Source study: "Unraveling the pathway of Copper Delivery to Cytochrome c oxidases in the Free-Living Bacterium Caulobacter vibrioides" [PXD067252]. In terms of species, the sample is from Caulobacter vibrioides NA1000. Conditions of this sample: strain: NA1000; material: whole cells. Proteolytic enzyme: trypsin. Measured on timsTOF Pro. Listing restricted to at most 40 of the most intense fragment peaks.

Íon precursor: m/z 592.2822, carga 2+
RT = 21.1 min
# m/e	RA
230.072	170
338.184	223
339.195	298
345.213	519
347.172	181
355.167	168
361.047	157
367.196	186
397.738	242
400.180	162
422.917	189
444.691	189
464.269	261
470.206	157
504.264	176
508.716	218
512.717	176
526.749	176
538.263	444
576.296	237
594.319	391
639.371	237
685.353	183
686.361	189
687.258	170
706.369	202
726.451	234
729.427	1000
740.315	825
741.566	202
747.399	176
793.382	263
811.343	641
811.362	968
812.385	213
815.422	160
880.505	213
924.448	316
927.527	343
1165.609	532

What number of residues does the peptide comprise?
Its length is 11 residues.

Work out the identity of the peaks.
y(2) +YR at 338.184 | y(4) +AQ(deam) at 538.263 | y(7) +ASD at 811.362 | y(8) +I at 924.448

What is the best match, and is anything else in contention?
TTGIASDAQ(deam)YR
Reliability: almost certain

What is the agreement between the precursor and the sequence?
With a calculated m/z of 592.2831, the error comes to -1.5 ppm.

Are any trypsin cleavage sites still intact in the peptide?
No, none.

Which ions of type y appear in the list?
y2, y4, y7 and y8.